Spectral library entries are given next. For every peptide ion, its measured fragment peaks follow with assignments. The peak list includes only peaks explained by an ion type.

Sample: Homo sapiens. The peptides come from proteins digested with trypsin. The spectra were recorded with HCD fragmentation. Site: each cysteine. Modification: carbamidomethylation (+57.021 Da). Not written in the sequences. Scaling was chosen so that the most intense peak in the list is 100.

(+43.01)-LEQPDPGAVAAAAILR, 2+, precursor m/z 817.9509
  {101.071, 9%} Imm-Q
  {129.066, 5%} int(GA)
  {129.102, 14%} a1
  {157.097, 21%} b1
  {175.119, 6%} y1
  {185.092, 3%} int(PD-CO)
  {213.087, 8%} int(PD)
  {226.119, 6%} int(QP)
  {240.098, 17%} int(EQ-H2O)
  {258.109, 9%} int(EQ)
  {286.140, 11%} b2
  {288.203, 2%} y2
  {325.188, 2%} int(PGAV)
  {341.145, 2%} int(QPD)
  {396.224, 2%} int(PGAVA)
  {401.289, 2%} y3
  {438.197, 3%} int(QPDP)
  {467.261, 3%} int(PGAVAA)
  {472.323, 5%} y4
  {505.312, 12%} y11++
  {543.361, 4%} y5
  {614.400, 7%} y6
  {666.376, 13%} y14-H2O++
  {685.436, 23%} y7
  {784.506, 16%} y8
  {855.544, 6%} y9
  {912.566, 7%} y10
  {992.591, 3%} y11-NH3
  {1009.616, 100%} y11
  {1124.642, 8%} y12
  {1221.695, 46%} y13
Est. probability: 0.99

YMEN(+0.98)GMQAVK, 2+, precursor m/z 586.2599
  {84.045, 10%} Imm-E-H2O
  {84.081, 65%} Imm-K-NH3
  {101.071, 5%} Imm-Q
  {101.108, 3%} Imm-K
  {102.055, 8%} Imm-E
  {104.053, 15%} Imm-M
  {129.102, 57%} y1-H2O
  {130.086, 15%} y1-NH3
  {136.076, 93%} Imm-Y
  {147.113, 26%} y1
  {246.181, 5%} y2
  {267.116, 100%} a2
  {295.111, 23%} b2
  {317.218, 9%} y3
  {424.155, 2%} b3
  {428.246, 2%} y4-NH3
  {432.153, 2%} int(N(+0.98)GMQ)
  {445.273, 3%} y4
  {633.335, 15%} y6
  {748.364, 32%} y7
  {859.398, 16%} y8-H2O
  {877.407, 43%} y8
  {1008.453, 11%} y9
Est. probability: 0.99

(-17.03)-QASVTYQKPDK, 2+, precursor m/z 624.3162
  {130.086, 5%} y1-NH3
  {136.076, 7%} Imm-Y
  {147.113, 10%} y1
  {270.106, 8%} b3
  {292.128, 12%} int(YQ)
  {341.181, 65%} y3-H2O
  {359.192, 100%} y3
  {393.175, 11%} int(TYQ)
  {452.213, 70%} b5-H2O
  {470.225, 42%} b5
  {487.287, 34%} y4
  {598.319, 15%} y5-NH3
  {615.344, 33%} y5
  {778.406, 61%} y6
  {879.453, 85%} y7
Est. probability: 0.99